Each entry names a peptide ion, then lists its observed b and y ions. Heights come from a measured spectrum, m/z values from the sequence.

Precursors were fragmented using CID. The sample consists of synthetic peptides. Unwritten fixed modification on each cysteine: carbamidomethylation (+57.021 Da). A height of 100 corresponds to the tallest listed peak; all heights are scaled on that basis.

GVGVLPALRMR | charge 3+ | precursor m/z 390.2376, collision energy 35
506.808,"100" (y(9)++)
428.763,"16" (y(7)++)
157.097,"11" (b(2))
313.187,"4" (b(4))
372.221,"3" (y(6)++)
478.297,"3" (y(8)++)
214.119,"1" (b(3))
426.271,"1" (b(5))
175.119,"1" (y(1))
556.342,"1" (y(10)++)
323.694,"1" (y(5)++)
462.261,"1" (y(3))
288.176,"1" (y(4)++)
594.361,"1" (b(7))
523.324,"1" (b(6))
743.435,"1" (y(6))
575.345,"1" (y(4))
646.382,"1" (y(5))
306.159,"1" (y(2))

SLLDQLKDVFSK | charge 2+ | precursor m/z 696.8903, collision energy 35
596.832,"100" (y(10)++)
1079.573,"57" (y(9))
913.499,"56" (b(8))
480.282,"54" (y(4))
723.404,"47" (y(6))
595.309,"47" (y(5))
653.374,"34" (y(11)++)
670.377,"34" (b(6))
1159.636,"32" (b(10))
836.488,"32" (y(7))
381.213,"31" (y(3))
540.290,"31" (y(9)++)
1012.567,"30" (b(9))
314.207,"28" (b(3))
964.546,"27" (y(8))
1246.668,"25" (b(11))
557.293,"20" (b(5))
1192.657,"19" (y(10))
429.234,"14" (b(4))
234.145,"12" (y(2))
482.777,"8" (y(8)++)
798.472,"7" (b(7))
580.322,"7" (b(10)++)
623.838,"6" (b(11)++)
457.253,"3" (b(8)++)
201.123,"2" (b(2))
362.205,"1" (y(6)++)

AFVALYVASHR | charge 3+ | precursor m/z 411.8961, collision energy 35
508.288,"100" (y(9)++)
458.754,"20" (y(8)++)
219.113,"13" (b(2))
581.822,"5" (y(10)++)
318.181,"3" (b(3))
423.235,"2" (y(7)++)
366.693,"1" (y(6)++)
470.247,"1" (y(4))
389.218,"1" (b(4))
665.366,"1" (b(6))
399.210,"1" (y(3))
502.302,"1" (b(5))
569.315,"1" (y(5))
235.627,"1" (y(4)++)
285.161,"1" (y(5)++)
732.379,"1" (y(6))
175.119,"1" (y(1))
312.178,"1" (y(2))
764.434,"1" (b(7))
156.593,"1" (y(2)++)
530.285,"1" (b(10)++)
835.471,"1" (b(8))
845.463,"1" (y(7))

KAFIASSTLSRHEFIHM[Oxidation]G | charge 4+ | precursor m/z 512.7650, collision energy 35
503.782,"100" (b(10)++)
621.806,"28" (y(10)++)
477.566,"27" (y(12)+++)
672.330,"25" (y(11)++)
565.264,"25" (y(9)++)
715.846,"21" (y(12)++)
759.362,"18" (y(13)++)
616.974,"17" (y(16)+++)
640.653,"16" (y(17)+++)
448.556,"16" (y(11)+++)
609.328,"15" (b(16)+++)
460.266,"13" (b(9)++)
460.292,"13" (b(4))
794.880,"12" (y(14)++)
531.329,"11" (b(5))
620.286,"11" (y(5))
658.340,"9" (b(17)+++)
650.362,"9" (b(12)++)
414.873,"8" (y(10)+++)
618.361,"7" (b(6))
851.422,"6" (y(15)++)
473.218,"6" (y(4))
476.925,"6" (b(13)+++)
223.075,"6" (y(2))
567.951,"5" (y(15)+++)
705.393,"5" (b(7))
360.134,"4" (y(3))
806.441,"4" (b(8))
530.256,"4" (y(14)+++)
788.418,"4" (b(14)++)
844.960,"4" (b(15)++)
433.910,"3" (b(12)+++)
525.947,"3" (b(14)+++)
377.178,"3" (y(9)+++)
521.748,"3" (y(8)++)
749.329,"2" (y(6))
266.168,"2" (b(5)++)
296.134,"2" (y(7)+++)
563.642,"2" (b(15)+++)
375.168,"1" (y(6)++)
347.208,"1" (b(3))
581.833,"1" (b(11)++)
200.139,"1" (b(2))
353.200,"1" (b(7)++)
348.168,"1" (y(8)+++)
388.224,"1" (b(11)+++)
886.388,"1" (y(7))
237.112,"1" (y(4)++)
230.650,"1" (b(4)++)
174.108,"1" (b(3)++)
919.525,"1" (b(9))
913.489,"1" (b(16)++)
1129.521,"1" (y(9))
1162.658,"1" (b(11))
1006.557,"1" (b(10))
960.475,"1" (y(17)++)
1242.605,"1" (y(10))
1042.489,"1" (y(8))

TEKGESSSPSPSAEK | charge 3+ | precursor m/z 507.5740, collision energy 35
495.722,"100" (b(10)++)
358.185,"60" (y(7)++)
715.362,"42" (y(7))
806.353,"19" (b(8))
403.680,"17" (b(8)++)
401.701,"14" (y(8)++)
645.812,"8" (y(13)++)
531.277,"7" (y(5))
632.289,"7" (b(6))
687.805,"6" (b(14)++)
719.321,"6" (b(7))
618.309,"5" (y(6))
359.193,"5" (b(3))
434.225,"4" (y(4))
445.217,"4" (y(9)++)
553.254,"3" (y(11)++)
360.164,"3" (b(7)++)
587.765,"3" (b(12)++)
544.249,"3" (b(11)++)
545.257,"3" (b(5))
802.394,"2" (y(8))
452.206,"2" (b(9)++)
266.142,"2" (y(5)++)
231.098,"2" (b(2))
276.155,"2" (y(2))
623.283,"1" (b(13)++)
581.765,"1" (y(12)++)
710.334,"1" (y(14)++)
208.611,"1" (b(4)++)
273.132,"1" (b(5)++)
416.214,"1" (b(4))
147.113,"1" (y(1))
309.658,"1" (y(6)++)
990.437,"1" (b(10))
347.193,"1" (y(3))
903.405,"1" (b(9))
174.100,"1" (y(3)++)
1087.490,"1" (b(11))
889.426,"1" (y(9))
180.100,"1" (b(3)++)

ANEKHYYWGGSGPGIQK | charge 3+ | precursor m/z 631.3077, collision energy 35
800.426,"100" (y(9))
546.749,"73" (b(8)++)
743.347,"60" (b(6))
743.405,"60" (y(8))
986.505,"41" (y(10))
453.709,"31" (b(7)++)
575.259,"30" (b(9)++)
575.288,"30" (y(11)++)
906.410,"28" (b(7))
599.351,"23" (y(6))
873.405,"23" (b(16)++)
809.376,"23" (b(15)++)
493.756,"20" (y(10)++)
542.330,"19" (y(5))
853.918,"14" (y(15)++)
686.383,"13" (y(7))
675.797,"11" (b(12)++)
725.349,"10" (y(13)++)
647.286,"9" (b(11)++)
789.397,"8" (y(14)++)
752.834,"7" (b(14)++)
603.770,"7" (b(10)++)
445.277,"5" (y(4))
275.171,"5" (y(2))
315.130,"4" (b(3))
1149.511,"4" (b(9))
1149.569,"4" (y(11))
656.820,"3" (y(12)++)
580.284,"3" (b(5))
1092.490,"3" (b(8))
388.255,"2" (y(3))
372.177,"2" (b(6)++)
372.206,"2" (y(8)++)
443.225,"2" (b(4))
910.939,"1" (y(16)++)
300.179,"1" (y(6)++)
186.087,"1" (b(2))
271.668,"1" (y(5)++)
343.695,"1" (y(7)++)
724.323,"1" (b(13)++)
222.116,"1" (b(4)++)
400.717,"1" (y(9)++)
1293.565,"1" (b(11))
1350.586,"1" (b(12))
1206.533,"1" (b(10))
290.646,"1" (b(5)++)
1312.632,"1" (y(12))

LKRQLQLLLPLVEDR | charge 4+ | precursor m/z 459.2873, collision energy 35
553.874,"100" (b(9)++)
554.010,"100" (b(14)+++)
658.942,"83" (b(11)++)
518.257,"62" (y(4))
401.936,"62" (b(10)+++)
419.188,"60" (y(3))
364.701,"31" (y(6)++)
259.632,"20" (y(4)++)
602.400,"15" (b(10)++)
472.654,"15" (b(12)+++)
439.631,"13" (b(11)+++)
497.332,"11" (b(8)++)
290.146,"7" (y(2))
631.341,"6" (y(5))
708.477,"5" (b(12)++)
369.585,"3" (b(9)+++)
728.394,"3" (y(6))
515.668,"2" (b(13)+++)
421.243,"2" (y(7)++)
175.119,"1" (y(1))
210.098,"1" (y(3)++)
331.890,"1" (b(8)+++)
531.654,"1" (y(13)+++)
320.219,"1" (b(5)++)
384.248,"1" (b(6)++)
176.120,"1" (b(4)+++)
993.657,"1" (b(8))
398.287,"1" (b(3))
242.186,"1" (b(2))
294.196,"1" (b(7)+++)
796.978,"1" (y(13)++)
880.573,"1" (b(7))
256.501,"1" (b(6)+++)
767.489,"1" (b(6))

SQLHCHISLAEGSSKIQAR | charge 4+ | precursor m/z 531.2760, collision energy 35
636.335,"100" (y(17)+++)
623.841,"92" (y(12)++)
598.641,"62" (y(16)+++)
438.711,"50" (b(7)++)
382.169,"38" (b(6)++)
580.325,"32" (y(11)++)
523.783,"31" (y(10)++)
552.954,"27" (y(15)+++)
423.743,"26" (y(8)++)
482.227,"26" (b(8)++)
488.265,"26" (y(9)++)
763.330,"26" (b(6))
487.299,"23" (y(4))
638.809,"22" (b(11)++)
680.383,"19" (y(13)++)
216.098,"18" (b(2))
499.611,"13" (y(14)+++)
474.226,"13" (b(13)+++)
374.215,"12" (y(3))
828.928,"12" (y(15)++)
453.925,"11" (y(13)+++)
503.237,"10" (b(14)+++)
416.230,"9" (y(12)+++)
466.241,"9" (b(4))
574.287,"8" (b(10)++)
710.836,"8" (b(13)++)
626.271,"7" (b(5))
626.316,"7" (b(17)+++)
748.913,"6" (y(14)++)
702.426,"5" (y(6))
667.320,"5" (b(12)++)
818.399,"5" (b(15)++)
538.769,"5" (b(9)++)
426.208,"4" (b(11)+++)
329.182,"4" (b(3))
244.153,"4" (y(4)++)
387.219,"4" (y(11)+++)
679.022,"3" (y(18)+++)
308.200,"3" (y(5)++)
383.194,"3" (b(10)+++)
359.515,"3" (b(9)+++)
754.352,"3" (b(14)++)
175.119,"3" (y(1))
351.716,"3" (y(6)++)
876.414,"3" (b(7))
395.233,"3" (y(7)++)
246.156,"2" (y(2))
321.820,"2" (b(8)+++)
846.479,"2" (y(8))
583.630,"2" (b(16)+++)
234.813,"2" (y(6)+++)
292.810,"1" (b(7)+++)
789.458,"1" (y(7))
897.457,"1" (y(16)++)
445.215,"1" (b(12)+++)
282.831,"1" (y(8)+++)
1046.559,"1" (y(10))
349.524,"1" (y(10)+++)
975.522,"1" (y(9))
205.803,"1" (y(5)+++)
255.115,"1" (b(6)+++)
974.489,"1" (b(18)++)
1076.531,"1" (b(9))
1147.568,"1" (b(10))
1018.029,"1" (y(18)++)

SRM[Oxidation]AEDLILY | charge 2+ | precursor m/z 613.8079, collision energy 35
523.271,"100" (b(9)++)
932.451,"54" (b(8))
466.729,"27" (b(8)++)
295.165,"21" (y(2))
1045.535,"9" (b(9))
819.367,"8" (b(7))
591.255,"7" (b(5))
296.131,"3" (b(5)++)
182.081,"3" (y(1))
408.249,"2" (y(3))
410.187,"2" (b(7)++)
706.282,"2" (b(6))
765.403,"1" (y(6))
521.333,"1" (y(4))
462.213,"1" (b(4))
244.140,"1" (b(2))
570.292,"1" (y(9)++)
636.360,"1" (y(5))
391.176,"1" (b(3))
836.440,"1" (y(7))
983.475,"1" (y(8))
1139.577,"1" (y(9))

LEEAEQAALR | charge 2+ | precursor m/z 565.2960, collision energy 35
887.458,"100" (y(8))
758.416,"43" (y(7))
243.134,"41" (b(2))
687.378,"38" (y(6))
430.277,"28" (y(4))
558.336,"27" (y(5))
359.240,"27" (y(3))
288.203,"21" (y(2))
955.473,"14" (b(9))
842.389,"14" (b(8))
372.177,"14" (b(3))
443.214,"14" (b(4))
771.352,"13" (b(7))
700.315,"10" (b(6))
444.233,"9" (y(8)++)
175.119,"8" (y(1))
508.754,"5" (y(9)++)
1016.501,"4" (y(9))
572.256,"2" (b(5))
344.193,"1" (y(6)++)
279.672,"1" (y(5)++)

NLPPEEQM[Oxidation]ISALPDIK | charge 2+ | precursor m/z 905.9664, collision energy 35
792.403,"100" (y(14)++)
472.277,"4" (y(4))
1339.656,"3" (b(12))
1583.799,"2" (y(14))
1486.746,"1" (y(13))
743.430,"1" (y(7))
1551.736,"1" (b(14))
585.361,"1" (y(5))
848.945,"1" (y(15)++)
1664.820,"1" (b(15))
1226.572,"1" (b(11))
1260.650,"1" (y(11))
1068.503,"1" (b(9))
1131.608,"1" (y(10))
260.197,"1" (y(2))
656.398,"1" (y(6))
325.187,"1" (b(3))
680.325,"1" (b(6))
856.514,"1" (y(8))
1003.549,"1" (y(9))
955.419,"1" (b(8))
1155.535,"1" (b(10))
695.350,"1" (y(12)++)
808.384,"1" (b(7))
551.282,"1" (b(5))
1389.693,"1" (y(12))
375.224,"1" (y(3))
1436.709,"1" (b(13))
502.278,"1" (y(9)++)
566.308,"1" (y(10)++)
422.240,"1" (b(4))
428.761,"1" (y(8)++)

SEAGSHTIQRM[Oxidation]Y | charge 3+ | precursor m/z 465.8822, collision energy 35
590.282,"100" (y(10)++)
217.082,"13" (b(2))
554.764,"12" (y(9)++)
456.215,"11" (b(9)++)
182.081,"7" (y(1))
607.783,"5" (b(11)++)
285.119,"4" (b(6)++)
363.684,"3" (y(5)++)
613.276,"3" (y(4))
288.119,"2" (b(3))
654.804,"1" (y(11)++)
534.265,"1" (b(10)++)
414.208,"1" (y(6)++)
307.142,"1" (y(4)++)
345.140,"1" (b(4))
432.173,"1" (b(5))
569.231,"1" (b(6))
485.218,"1" (y(3))
726.360,"1" (y(5))
670.279,"1" (b(7))
329.117,"1" (y(2))
243.112,"1" (y(3)++)
827.408,"1" (y(6))
783.363,"1" (b(8))